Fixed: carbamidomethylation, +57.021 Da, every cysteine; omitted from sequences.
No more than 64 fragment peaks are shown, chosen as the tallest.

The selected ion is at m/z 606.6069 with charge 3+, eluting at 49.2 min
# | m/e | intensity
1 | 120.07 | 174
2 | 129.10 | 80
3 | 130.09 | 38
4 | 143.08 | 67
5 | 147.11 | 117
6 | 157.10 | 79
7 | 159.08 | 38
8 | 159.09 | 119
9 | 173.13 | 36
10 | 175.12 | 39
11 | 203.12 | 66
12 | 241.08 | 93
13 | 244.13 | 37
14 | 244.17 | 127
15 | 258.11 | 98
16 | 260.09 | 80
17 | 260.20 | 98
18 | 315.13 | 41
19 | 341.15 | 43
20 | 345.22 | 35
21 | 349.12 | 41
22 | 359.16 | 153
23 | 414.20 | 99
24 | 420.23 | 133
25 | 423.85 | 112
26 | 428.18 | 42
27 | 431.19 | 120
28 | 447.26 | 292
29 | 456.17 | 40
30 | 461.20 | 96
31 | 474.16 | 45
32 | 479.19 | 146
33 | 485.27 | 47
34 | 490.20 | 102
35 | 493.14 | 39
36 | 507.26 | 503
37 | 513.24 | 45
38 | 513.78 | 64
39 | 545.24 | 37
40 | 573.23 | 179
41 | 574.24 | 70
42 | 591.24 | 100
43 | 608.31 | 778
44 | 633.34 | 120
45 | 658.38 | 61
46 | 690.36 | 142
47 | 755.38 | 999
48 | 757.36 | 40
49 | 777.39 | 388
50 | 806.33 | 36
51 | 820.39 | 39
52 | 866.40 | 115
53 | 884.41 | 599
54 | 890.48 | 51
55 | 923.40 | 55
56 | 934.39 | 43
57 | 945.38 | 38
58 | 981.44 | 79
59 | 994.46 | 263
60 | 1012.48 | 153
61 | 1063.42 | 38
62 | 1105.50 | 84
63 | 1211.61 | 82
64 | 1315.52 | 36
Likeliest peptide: VGSDMTSQQEFTSCLK (confidence 99%)
PTMs: only the fixed ones
Molecular formula: C74H120N20O29S2
Theoretical neutral mass: 1816.7972 Da
Cleavages seen: 13 of 15
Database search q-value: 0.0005
From protein: Peroxisomal biogenesis factor 19 (PEX19, P40855)
Species: Homo sapiens
Measured neutral mass: 1816.799 Da
Stretches of unproven order: V1-G2, S7-Q8
Assignments:
* 755.38 = y(6)
* 608.31 = y(5)
* 884.41 = y(7)
* 507.26 = y(4)
* 994.46 = y(8)-H2O
* 573.23 = b(6)-H2O
* 359.16 = b(4)
* 1012.48 = y(8)
* 420.23 = y(3)
* 147.11 = y(1)
* 866.40 = y(7)-H2O
* 490.20 = b(5)
* 591.24 = b(6)
* 258.11 = internal QE
* 260.20 = y(2)
* 260.09 = internal GSD
* 129.10 = a(2)
* 157.10 = b(2)
* 934.39 = b(9)
* 341.15 = b(4)-H2O
* 349.12 = internal TSC
* 130.09 = y(1)-NH3
* 244.13 = b(3)
* 806.33 = b(8)

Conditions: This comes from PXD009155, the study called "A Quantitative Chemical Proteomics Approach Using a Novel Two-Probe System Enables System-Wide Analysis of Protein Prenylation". The study covers Homo sapiens and Mus musculus. Proteolytic enzyme: trypsin. The spectra were recorded on Q Exactive.